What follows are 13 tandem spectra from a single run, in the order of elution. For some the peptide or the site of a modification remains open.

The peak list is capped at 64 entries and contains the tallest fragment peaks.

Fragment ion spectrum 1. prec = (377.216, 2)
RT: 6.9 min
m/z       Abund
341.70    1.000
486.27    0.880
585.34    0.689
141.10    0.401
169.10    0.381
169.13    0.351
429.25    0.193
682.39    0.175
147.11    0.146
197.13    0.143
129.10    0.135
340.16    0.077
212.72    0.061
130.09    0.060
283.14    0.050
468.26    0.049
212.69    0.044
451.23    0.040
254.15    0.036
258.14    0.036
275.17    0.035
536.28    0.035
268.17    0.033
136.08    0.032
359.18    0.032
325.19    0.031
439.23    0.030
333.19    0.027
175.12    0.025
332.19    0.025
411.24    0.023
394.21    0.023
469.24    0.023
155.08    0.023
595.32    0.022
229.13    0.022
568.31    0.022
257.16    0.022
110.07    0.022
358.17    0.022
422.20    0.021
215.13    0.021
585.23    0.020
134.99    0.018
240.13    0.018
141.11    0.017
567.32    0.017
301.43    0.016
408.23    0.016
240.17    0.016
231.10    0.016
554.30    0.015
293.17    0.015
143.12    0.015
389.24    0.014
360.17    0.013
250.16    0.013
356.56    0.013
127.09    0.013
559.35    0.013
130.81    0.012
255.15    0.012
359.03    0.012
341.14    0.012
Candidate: APVGPGQK
Est. probability: 99%
Next best: none
Share of listed intensity explained: 88%
Cleavages seen: 7 of 7
Protein: ferroxidase (hephl1a, X1WD76)
Order not fixed by the main ion series: none
Marked peaks: y1 147.11; y2 275.17; y3 332.19; y4 429.25; y4^2 215.13; y5 486.27; y6 585.34; y6^2 293.17; y7 682.39; y7^2 341.70; b2 169.10; b3 268.17; b4 325.19; y1-H2O 129.10; y1-NH3 130.09; y2-H2O 257.16; y2-NH3 258.14; y4-H2O 411.24; y5-NH3 469.24; y6-NH3 568.31; y7-NH3^2 333.19; b3-H2O 250.16; a2 141.10; a3 240.17; internal GP-CO 127.09; internal GP 155.08; internal PV-CO 169.13; internal PV 197.13; internal PVG 254.15; internal PGQ 283.14; internal GPGQ 340.16; internal PVGPG 408.23; internal PVGPGQ 536.28

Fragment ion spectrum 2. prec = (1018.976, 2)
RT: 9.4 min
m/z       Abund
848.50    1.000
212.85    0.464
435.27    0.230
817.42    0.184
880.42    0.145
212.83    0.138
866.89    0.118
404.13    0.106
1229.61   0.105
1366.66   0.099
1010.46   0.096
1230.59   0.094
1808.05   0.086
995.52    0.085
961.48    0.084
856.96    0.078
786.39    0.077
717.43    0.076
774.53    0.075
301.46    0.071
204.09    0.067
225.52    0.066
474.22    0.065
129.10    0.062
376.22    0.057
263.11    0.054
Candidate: DC[Carbamidomethyl]QPVAHGTVTHETQAASK
Est. probability: 90%
Next best: none
Share of listed intensity explained: 24%
Cleavages seen: 6 of 18
Protein: N-acetylglucosamine-1-phosphodiester alpha-N-acetylglucosaminidase (nagpa, F1QSF9)
Order not fixed by the main ion series: C2-Q3, P4-A6, G8-Q15, A17-K19
Marked peaks: y4 376.22; y12 1229.61; y13 1366.66; y16^2 817.42; y18^2 961.48; b3 404.13; b16^2 866.89; y1-H2O 129.10; precursor-NH3^2 1010.46

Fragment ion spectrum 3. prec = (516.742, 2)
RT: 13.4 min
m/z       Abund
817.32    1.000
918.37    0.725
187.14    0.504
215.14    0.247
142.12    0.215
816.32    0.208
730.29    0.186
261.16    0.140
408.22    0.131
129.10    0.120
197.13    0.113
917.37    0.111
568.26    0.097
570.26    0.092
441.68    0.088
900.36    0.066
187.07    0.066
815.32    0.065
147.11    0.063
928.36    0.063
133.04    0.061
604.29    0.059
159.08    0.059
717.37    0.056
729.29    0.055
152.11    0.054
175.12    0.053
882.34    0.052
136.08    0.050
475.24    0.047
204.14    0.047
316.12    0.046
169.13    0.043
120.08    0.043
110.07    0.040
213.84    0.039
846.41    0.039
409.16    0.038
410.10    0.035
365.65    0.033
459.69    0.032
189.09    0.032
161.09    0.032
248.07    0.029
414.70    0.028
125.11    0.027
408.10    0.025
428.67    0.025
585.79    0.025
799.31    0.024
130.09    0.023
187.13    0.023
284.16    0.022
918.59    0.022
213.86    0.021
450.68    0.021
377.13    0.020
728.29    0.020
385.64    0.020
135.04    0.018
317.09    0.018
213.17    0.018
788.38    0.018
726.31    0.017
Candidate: DAELEHYR
Est. probability: 90%
Next best: none
Share of listed intensity explained: 9%
Cleavages seen: 5 of 7
Protein: Plectin isoform X1 (plecb, A0A8M9PDC8)
Order not fixed by the main ion series: D1-A2, H6-Y7
Marked peaks: y1 175.12; y3 475.24; y4 604.29; y5 717.37; y6 846.41; b2 187.07; b3 316.12; y6-H2O^2 414.70; a2 159.08; immonium H 110.07; immonium Y 136.08
Probably mixed in: ITSC[Carbamidomethyl]C[Carbamidomethyl]FGGK, charge 2, m/z 515.23; its peaks: y1 147.11; y2 204.14; b2 215.14; y3 261.16; y4 408.22; y5 568.26; y6 728.29; y7 815.32

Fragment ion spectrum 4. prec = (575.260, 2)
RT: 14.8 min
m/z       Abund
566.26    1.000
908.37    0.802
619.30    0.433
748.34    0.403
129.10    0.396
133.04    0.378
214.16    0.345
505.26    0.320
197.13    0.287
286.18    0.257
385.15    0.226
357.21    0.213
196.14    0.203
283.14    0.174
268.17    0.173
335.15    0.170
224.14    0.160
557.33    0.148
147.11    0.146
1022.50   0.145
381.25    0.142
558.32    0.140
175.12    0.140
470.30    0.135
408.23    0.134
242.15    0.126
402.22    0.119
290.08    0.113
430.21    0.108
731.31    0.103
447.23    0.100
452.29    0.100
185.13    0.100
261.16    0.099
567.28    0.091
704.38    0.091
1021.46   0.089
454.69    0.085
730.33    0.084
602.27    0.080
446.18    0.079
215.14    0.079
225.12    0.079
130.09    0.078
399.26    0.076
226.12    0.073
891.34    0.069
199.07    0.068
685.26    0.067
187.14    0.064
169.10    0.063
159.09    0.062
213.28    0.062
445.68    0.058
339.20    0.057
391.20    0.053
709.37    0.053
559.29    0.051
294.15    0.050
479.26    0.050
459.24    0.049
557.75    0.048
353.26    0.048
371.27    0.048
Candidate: QLC[Carbamidomethyl]ENGLC[Carbamidomethyl]R
Est. probability: 99%
Next best: none
Share of listed intensity explained: 54%
Cleavages seen: 7 of 8
Protein: Fibrillin-1 (fbn1, A0AC58HW06)
Order not fixed by the main ion series: G6-L7
Marked peaks: y1 175.12; y2 335.15; y4 505.26; y5 619.30; y6 748.34; y7 908.37; y7^2 454.69; y8 1021.46; b2 242.15; y5-NH3 602.27; y6-H2O 730.33; y6-NH3 731.31; y7-NH3 891.34; y7-H2O^2 445.68; y7-NH3^2 446.18; b2-H2O 224.14; b2-NH3 225.12; b3-NH3 385.15; b6-NH3 685.26; a2 214.16; precursor-H2O^2 566.26; internal C[Carbamidomethyl]E 290.08; immonium C(cam) 133.04

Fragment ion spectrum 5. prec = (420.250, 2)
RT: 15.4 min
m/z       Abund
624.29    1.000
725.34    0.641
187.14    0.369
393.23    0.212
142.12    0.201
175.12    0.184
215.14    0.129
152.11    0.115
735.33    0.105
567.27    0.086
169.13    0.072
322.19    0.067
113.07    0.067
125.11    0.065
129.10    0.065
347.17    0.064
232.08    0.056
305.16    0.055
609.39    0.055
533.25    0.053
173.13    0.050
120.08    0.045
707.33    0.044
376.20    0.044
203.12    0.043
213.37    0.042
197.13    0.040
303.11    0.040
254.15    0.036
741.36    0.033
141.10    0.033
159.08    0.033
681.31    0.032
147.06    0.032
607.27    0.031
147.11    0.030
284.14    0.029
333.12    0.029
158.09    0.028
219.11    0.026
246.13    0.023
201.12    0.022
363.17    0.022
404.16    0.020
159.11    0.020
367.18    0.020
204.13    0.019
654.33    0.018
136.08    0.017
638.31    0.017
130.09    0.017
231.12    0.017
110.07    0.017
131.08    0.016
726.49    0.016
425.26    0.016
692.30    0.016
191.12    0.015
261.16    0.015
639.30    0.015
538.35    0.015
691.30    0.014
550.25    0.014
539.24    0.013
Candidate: MVAIIHR
Est. probability: 90%
Next best: none
Share of listed intensity explained: 8%
Cleavages seen: 4 of 6
Order not fixed by the main ion series: M1-V2, I5-H6
Marked peaks: y1 175.12; y3 425.26; y4 538.35; y5 609.39; b2 231.12; y1-NH3 158.09; b3-H2O 284.14; a2 203.12; immonium H 110.07

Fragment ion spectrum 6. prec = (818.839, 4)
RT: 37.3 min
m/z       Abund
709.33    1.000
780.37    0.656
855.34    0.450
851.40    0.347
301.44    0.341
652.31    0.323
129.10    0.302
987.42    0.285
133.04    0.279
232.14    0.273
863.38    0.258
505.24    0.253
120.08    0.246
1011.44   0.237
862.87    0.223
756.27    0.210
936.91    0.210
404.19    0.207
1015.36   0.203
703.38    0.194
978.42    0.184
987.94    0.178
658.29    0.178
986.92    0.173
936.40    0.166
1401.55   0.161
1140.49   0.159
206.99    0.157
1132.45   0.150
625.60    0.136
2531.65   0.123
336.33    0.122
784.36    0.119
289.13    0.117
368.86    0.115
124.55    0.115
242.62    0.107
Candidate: HGC[Carbamidomethyl]DTNAVC[Carbamidomethyl]KPGQGNQFTC[Carbamidomethyl]EC[Carbamidomethyl]AAGFTGDGR
Est. probability: 99%
Next best: none
Share of listed intensity explained: 76%
Cleavages seen: 16 of 29
Protein: Nidogen 1a (nid1a, F1RAG3)
Order not fixed by the main ion series: H1-N6, K10-Q16, G27-D28, G29-R30
Marked peaks: y2 232.14; y4 404.19; y5 505.24; y6 652.31; y7 709.33; y8 780.37; y9 851.40; y10 1011.44; y11 1140.49; y13 1401.55; y24^3 863.38; b7 756.27; b8 855.34; b9 1015.36; b16^2 862.87; b17^2 936.40; b18^2 986.92; b18^3 658.29; b18-NH3^2 978.42; internal C[Carbamidomethyl]K 289.13; immonium F 120.08; immonium C(cam) 133.04; b17^2 M+1 936.91; b18^2 M+1 987.42

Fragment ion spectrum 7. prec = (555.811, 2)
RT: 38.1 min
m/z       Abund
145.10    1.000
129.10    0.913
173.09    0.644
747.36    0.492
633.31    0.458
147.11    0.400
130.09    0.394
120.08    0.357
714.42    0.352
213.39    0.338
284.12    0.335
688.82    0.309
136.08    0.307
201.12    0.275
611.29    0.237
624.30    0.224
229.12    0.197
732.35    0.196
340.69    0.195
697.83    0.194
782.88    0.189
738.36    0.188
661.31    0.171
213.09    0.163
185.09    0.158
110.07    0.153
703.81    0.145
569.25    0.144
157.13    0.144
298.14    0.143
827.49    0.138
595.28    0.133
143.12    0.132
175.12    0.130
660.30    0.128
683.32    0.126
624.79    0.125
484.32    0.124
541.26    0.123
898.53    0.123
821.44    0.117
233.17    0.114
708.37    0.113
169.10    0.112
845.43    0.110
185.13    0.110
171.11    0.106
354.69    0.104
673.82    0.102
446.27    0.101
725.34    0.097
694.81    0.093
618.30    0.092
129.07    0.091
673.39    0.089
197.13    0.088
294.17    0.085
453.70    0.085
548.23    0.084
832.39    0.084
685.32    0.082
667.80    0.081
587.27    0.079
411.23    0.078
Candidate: DPALTEPVIR
Est. probability: 90%
Next best: none
Share of listed intensity explained: 12%
Cleavages seen: 5 of 9
Protein: Serine/threonine protein phosphatase 2A regulatory subunit (ppp2r5eb, Q7ZUQ2)
Order not fixed by the main ion series: D1-P2, T5-E6, P7-I9
Marked peaks: y1 175.12; y4 484.32; y6 714.42; y7 827.49; y8 898.53; b2 213.09; b3 284.12; a2 185.09

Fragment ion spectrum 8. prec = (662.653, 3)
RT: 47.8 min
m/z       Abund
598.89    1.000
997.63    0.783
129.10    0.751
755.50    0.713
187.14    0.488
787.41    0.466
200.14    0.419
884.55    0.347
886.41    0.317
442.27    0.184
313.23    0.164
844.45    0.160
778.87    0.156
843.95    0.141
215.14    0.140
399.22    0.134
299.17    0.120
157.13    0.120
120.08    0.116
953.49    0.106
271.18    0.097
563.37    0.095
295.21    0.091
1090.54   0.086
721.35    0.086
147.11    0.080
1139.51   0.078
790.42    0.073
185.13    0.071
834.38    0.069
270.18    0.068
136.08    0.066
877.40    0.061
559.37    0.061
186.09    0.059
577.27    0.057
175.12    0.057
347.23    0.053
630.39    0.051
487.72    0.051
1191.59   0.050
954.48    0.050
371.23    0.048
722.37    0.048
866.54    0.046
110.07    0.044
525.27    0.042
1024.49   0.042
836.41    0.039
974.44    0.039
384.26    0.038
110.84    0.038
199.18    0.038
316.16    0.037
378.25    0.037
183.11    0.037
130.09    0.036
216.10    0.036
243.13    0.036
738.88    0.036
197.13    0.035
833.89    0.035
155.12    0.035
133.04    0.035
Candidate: TLSQDSYTHYC[Carbamidomethyl]AGTLIR
Est. probability: 99%
Next best: none
Share of listed intensity explained: 23%
Cleavages seen: 9 of 16
Protein: pancreatic elastase (cela1.5, Q6DHC9)
Order not fixed by the main ion series: T1-L2, S3-Q4, S6-Y7, A12-I16
Marked peaks: y1 175.12; y6 630.39; y7 790.42; y8 953.49; y9 1090.54; y10 1191.59; y12^2 721.35; y13^2 778.87; y15^2 886.41; b2 215.14; y2-NH3 271.18; y3-NH3 384.26; y14-H2O^2 833.89; y14-NH3^2 834.38; y15-H2O^2 877.40; b2-H2O 197.13; a2 187.14; immonium H 110.07; immonium C(cam) 133.04; immonium Y 136.08

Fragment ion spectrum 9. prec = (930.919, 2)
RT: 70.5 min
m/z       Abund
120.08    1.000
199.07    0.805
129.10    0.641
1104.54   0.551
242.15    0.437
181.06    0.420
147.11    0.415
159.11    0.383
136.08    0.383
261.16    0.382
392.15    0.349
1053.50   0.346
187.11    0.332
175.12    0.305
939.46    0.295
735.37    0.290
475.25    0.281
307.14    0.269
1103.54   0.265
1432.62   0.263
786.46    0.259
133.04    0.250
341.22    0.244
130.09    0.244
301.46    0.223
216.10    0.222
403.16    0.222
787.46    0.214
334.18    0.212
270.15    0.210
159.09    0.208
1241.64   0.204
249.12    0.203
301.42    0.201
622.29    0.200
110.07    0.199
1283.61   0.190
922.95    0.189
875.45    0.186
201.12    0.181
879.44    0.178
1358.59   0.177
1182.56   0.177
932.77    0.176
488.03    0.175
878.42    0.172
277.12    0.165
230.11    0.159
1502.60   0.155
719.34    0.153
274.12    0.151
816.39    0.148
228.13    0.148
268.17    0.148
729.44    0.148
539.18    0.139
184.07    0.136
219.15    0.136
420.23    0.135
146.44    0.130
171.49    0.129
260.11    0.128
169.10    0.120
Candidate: SVFEDTENGFLM[Oxidation]DVNK
Est. probability: 99%
Next best: none
Share of listed intensity explained: 36%
Cleavages seen: 11 of 15
Protein: Palmitoyl-protein thioesterase 1 (ppt1, F1R8J6)
Order not fixed by the main ion series: S1-V2, E4-D5, G9-F10, D13-V14
Marked peaks: y1 147.11; y2 261.16; y4 475.25; y5 622.29; y6 735.37; y8 939.46; y9 1053.50; y10 1182.56; y11 1283.61; b2 187.11; b3 334.18; y1-H2O 129.10; y1-NH3 130.09; b2-H2O 169.10; a2 159.11; internal FED 392.15; immonium F 120.08

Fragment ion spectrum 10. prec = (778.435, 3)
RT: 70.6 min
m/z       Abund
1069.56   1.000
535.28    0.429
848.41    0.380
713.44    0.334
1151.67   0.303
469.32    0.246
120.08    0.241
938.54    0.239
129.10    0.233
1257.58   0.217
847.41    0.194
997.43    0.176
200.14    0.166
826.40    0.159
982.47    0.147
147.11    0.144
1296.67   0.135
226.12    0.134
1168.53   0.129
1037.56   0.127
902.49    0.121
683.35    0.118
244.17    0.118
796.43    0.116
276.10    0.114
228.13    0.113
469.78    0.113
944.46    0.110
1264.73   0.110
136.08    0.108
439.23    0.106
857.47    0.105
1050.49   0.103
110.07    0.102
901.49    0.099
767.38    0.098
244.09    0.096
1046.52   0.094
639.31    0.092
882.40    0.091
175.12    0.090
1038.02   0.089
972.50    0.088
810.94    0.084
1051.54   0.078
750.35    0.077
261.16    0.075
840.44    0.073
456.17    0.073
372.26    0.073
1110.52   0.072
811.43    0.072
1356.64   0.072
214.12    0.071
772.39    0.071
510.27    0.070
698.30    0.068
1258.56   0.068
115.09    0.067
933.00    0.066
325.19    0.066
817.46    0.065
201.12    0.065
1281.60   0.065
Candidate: KLNIPFPQVNIPDQDIEKPK
Est. probability: 99%
Next best: none
Share of listed intensity explained: 59%
Cleavages seen: 11 of 19
Protein: Uncharacterized protein isoform X1 (zgc:101699, A0AC58JIQ7)
Order not fixed by the main ion series: K1-I4, P5-F6, P7-Q8, Q14-E17
Marked peaks: y1 147.11; y2 244.17; y3 372.26; y7 857.47; y8 972.50; y9 1069.56; y9^2 535.28; y11 1296.67; y14^2 810.94; y16^2 933.00; b4 469.32; b6 713.44; b8 938.54; b8^2 469.78; b10 1151.67; b11 1264.73; y1-H2O 129.10; y7-NH3 840.44; y9-H2O 1051.54; y18-H2O^2 1037.56; internal LN-CO 200.14; internal VN 214.12; internal PQ 226.12; internal LN 228.13; internal DQ 244.09; internal NIP 325.19; internal PQVN 439.23; internal PDQD 456.17; internal PFPQVN 683.35; internal PDQDIE 698.30; immonium F 120.08

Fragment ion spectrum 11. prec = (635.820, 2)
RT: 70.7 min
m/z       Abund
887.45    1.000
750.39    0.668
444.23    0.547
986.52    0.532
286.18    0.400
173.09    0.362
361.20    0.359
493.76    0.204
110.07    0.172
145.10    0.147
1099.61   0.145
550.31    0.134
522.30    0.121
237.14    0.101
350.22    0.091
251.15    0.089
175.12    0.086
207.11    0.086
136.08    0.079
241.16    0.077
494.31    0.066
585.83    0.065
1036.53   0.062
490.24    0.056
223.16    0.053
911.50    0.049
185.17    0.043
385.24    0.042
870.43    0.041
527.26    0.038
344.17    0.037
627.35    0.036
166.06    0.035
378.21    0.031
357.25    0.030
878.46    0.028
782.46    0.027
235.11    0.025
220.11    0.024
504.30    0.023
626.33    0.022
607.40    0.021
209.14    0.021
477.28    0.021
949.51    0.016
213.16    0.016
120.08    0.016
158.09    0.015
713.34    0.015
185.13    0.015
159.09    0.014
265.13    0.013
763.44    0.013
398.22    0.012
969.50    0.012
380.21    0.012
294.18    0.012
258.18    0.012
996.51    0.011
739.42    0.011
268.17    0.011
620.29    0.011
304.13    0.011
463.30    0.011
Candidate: AYSADLQDLFK
Est. probability: 90%
Next best: none
Share of listed intensity explained: 5%
Cleavages seen: 5 of 10
Protein: Low-density lipoprotein receptor-related protein 2 (lrp2b, A0A8M9Q8X3)
Order not fixed by the main ion series: A1-Y2, L6-L9, F10-K11
Marked peaks: y2 294.18; y6 763.44; y7 878.46; y8 949.51; y9 1036.53; b2 235.11; b3-H2O 304.13; a2 207.11; immonium F 120.08; immonium Y 136.08
Probably mixed in: TAIVHLFEWR, charge 2, m/z 636.35; its peaks: b2 173.09; y1 175.12; b3 286.18; y2 361.20; b4 385.24; y3 490.24; b5 522.30; y5 750.39; b7 782.46; y6 887.45; b8 911.50; y7 986.52; y8 1099.61

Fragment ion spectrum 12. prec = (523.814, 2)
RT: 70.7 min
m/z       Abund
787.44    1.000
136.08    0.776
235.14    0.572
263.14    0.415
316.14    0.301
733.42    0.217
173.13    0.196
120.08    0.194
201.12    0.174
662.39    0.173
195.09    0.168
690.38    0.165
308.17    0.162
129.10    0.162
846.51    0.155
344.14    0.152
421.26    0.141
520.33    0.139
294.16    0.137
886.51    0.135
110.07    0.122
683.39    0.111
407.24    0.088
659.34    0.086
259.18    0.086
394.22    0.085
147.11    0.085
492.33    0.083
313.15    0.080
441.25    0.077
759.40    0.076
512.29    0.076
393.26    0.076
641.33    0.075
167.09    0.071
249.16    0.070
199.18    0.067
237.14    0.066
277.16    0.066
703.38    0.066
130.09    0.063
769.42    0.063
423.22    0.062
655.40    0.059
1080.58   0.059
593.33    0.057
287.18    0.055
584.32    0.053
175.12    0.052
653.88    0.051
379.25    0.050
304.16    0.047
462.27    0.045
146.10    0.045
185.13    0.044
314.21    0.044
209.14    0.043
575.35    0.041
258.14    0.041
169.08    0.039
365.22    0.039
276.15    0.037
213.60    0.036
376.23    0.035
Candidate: SLLASLSSLR
Est. probability: 90%
Next best: none
Share of listed intensity explained: 13%
Cleavages seen: 6 of 9
Protein: Uncharacterized protein si:dkey-250d21.1 (si:dkey-250d21.1, A0A8M1RR96)
Order not fixed by the main ion series: S1-L2, S7-L9
Marked peaks: y1 175.12; y4 462.27; y5 575.35; y6 662.39; y7 733.42; y8 846.51; b2 201.12; b3 314.21; a2 173.13
Probably mixed in: VYLIGHVPPGLFEK, charge 3, m/z 523.63; its peaks: y1 147.11; b2 263.14; y2 276.15; b3 376.23; y3 423.22; y5 593.33; b6 683.39; y6 690.38; y7 787.44; y8 886.51; y10 1080.58

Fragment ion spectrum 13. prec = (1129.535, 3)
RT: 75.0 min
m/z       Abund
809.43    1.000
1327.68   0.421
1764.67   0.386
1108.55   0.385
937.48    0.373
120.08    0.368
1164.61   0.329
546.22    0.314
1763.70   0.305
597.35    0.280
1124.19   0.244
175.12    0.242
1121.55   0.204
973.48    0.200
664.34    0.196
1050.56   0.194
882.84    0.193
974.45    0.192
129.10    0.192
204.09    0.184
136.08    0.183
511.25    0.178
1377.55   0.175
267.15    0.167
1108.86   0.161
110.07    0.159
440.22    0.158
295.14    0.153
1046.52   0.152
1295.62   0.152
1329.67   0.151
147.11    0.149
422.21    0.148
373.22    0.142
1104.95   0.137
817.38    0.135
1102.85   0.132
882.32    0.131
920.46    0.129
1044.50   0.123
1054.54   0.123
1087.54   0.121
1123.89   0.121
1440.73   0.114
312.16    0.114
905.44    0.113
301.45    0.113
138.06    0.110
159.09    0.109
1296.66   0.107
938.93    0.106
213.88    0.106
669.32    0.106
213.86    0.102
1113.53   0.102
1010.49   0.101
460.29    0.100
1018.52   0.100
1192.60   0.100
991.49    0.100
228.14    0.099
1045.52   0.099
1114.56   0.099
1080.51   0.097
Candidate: FFAGTM[Oxidation]SM[Oxidation]DMKPDVVDAALYNLQPDHSVVR
Est. probability: 35%
Next best: FFAGTM[Oxidation]SMDM[Oxidation]KPDVVDAALYNLQPDHSVVR - 30%; FFAGTMSM[Oxidation]DM[Oxidation]KPDVVDAALYNLQPDHSVVR - 25%
Protein: Regucalcin (rgn, Q6TLF6)
Marked peaks for the leading candidate: y1 175.12; y4 460.29; y5 597.35; y7 809.43; y8 937.48; y9 1050.56; y10 1164.61; y11 1327.68; y11^2 664.34; y19^2 1054.54; y29^3 1080.51; b2 295.14; y8-NH3 920.46; y19-H2O^2 1045.52; a2 267.15; internal PDV 312.16; immonium H 110.07; immonium F 120.08; immonium Y 136.08

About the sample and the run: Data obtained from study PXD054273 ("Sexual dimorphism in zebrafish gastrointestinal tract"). The sample was taken from Danio rerio. Sample details: material: gastrointestinal tract. The proteins were cleaved with trypsin. The spectra come from Q Exactive HF, and fragmentation was by HCD.